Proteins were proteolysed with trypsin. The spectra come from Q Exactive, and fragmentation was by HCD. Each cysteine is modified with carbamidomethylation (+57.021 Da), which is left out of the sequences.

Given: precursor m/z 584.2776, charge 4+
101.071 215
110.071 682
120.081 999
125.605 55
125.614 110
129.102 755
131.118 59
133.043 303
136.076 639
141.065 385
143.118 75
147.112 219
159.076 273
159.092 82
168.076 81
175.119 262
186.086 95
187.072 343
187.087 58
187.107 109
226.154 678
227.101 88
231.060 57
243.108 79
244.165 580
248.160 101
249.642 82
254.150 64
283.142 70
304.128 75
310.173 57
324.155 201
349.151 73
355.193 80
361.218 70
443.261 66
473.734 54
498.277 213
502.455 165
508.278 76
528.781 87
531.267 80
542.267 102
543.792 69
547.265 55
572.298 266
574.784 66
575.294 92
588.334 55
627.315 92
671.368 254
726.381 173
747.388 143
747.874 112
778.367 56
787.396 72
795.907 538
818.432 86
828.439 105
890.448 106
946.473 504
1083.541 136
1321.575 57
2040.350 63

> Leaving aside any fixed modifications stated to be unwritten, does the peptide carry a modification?
Modifications to report: none.

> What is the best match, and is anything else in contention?
ADDGCPKPPEIAHGYVEHSVR
Assignment confidence: 99%

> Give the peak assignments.
110.071: imm(H)
133.043: imm(C(cam))
136.076: imm(Y)
159.076: a2+
175.119: y1+
187.072: b2+
249.642: y4++
324.155: internal PPE
361.218: y3+
473.734: y8++
498.277: y4+
508.278: internal PPEIA
542.267: y9++
627.315: y5+
726.381: y6+
747.388: y13++
787.396: y14-NH3++
795.907: y14++
946.473: y8+
1083.541: y9+

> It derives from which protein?
Haptoglobin (HP, P00738, Homo sapiens), residues 29 to 49.